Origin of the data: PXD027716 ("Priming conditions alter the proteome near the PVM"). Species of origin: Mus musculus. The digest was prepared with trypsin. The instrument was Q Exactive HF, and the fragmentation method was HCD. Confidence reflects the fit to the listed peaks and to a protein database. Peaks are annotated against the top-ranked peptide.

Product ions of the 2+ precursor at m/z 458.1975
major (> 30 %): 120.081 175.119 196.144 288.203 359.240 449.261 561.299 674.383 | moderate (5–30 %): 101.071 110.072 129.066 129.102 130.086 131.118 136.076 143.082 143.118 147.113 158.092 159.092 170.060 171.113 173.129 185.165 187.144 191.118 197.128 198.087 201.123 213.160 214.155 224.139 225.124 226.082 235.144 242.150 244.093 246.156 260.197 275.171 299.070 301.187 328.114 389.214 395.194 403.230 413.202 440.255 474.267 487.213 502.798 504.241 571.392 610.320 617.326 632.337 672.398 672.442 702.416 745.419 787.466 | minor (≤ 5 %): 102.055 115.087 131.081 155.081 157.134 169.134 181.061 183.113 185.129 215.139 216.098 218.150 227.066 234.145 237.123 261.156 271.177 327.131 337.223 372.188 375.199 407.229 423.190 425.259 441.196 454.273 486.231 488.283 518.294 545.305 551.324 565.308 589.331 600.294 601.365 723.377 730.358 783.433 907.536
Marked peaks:
* 120.081 = imm(F)
* 504.241 = y5
* 129.102 = y1-H2O
* 617.326 = y6
* 147.113 = y1
* 389.214 = y4
* 275.171 = y3
* 130.086 = y1-NH3
* 487.213 = y5-NH3
* 299.070 = b2
* 201.123 = y2-NH3
* 372.188 = y4-NH3
* 218.150 = y2
* 600.294 = y6-NH3
* 486.231 = y5-H2O
Assignment: FC[Trioxidation]LDNGAK [fairly high, 90%]
Molecular formula: C37H58N10O15S | Monoisotopic mass: 914.3804 Da | Error: +0.1 ppm | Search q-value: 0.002 | Protein: Phosphoglycerate kinase 1 (Pgk1, P09411) | Protein's organism: Mus musculus | Measured neutral mass: 914.380 Da | Residues whose order the peaks leave open: F1-C2